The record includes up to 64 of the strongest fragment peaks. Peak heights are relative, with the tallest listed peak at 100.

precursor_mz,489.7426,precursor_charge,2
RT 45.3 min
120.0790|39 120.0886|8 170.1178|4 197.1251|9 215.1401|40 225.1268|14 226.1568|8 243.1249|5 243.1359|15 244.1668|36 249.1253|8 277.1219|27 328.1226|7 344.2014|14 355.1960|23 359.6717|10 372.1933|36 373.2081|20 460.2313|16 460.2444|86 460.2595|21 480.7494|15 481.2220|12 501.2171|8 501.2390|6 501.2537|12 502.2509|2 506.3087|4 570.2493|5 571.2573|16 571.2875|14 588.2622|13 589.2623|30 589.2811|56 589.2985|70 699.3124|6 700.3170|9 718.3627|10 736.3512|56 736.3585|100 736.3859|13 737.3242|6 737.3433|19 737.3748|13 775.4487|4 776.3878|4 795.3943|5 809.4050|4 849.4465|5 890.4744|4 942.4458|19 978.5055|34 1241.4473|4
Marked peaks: 460.2444 = y4; 589.2811 = y5; 736.3512 = y6; 215.1401 = a2; 120.0790 = immonium F; 372.1933 = b3-H2O; 244.1668 = y2; 277.1219 = internal FE; 355.1960 = y3-H2O; 373.2081 = y3; 243.1359 = b2; 225.1268 = b2-H2O; 588.2622 = b5-H2O; 481.2220 = parent-NH3 2+; 359.6717 = y6-H2O 2+; 249.1253 = internal FE-CO; 226.1568 = y2-H2O; 501.2390 = b4-H2O; 849.4465 = y7
Interpretation: ELFESEPK (firm, 99%)
Mods: none | Monoisotopic mass: 977.4706 Da | Bond coverage: 6 of 7 | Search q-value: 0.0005 | Order not shown by the fragments: P7-K8

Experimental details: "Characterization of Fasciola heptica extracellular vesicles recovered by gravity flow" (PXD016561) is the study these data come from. Taxon: Fasciola hepatica. The sample: material: extracellular vesicles from excretory-secretory products; time: adult stage, 5 h culture; extract: gravity flow dialysis isolation. The digest was prepared with trypsin.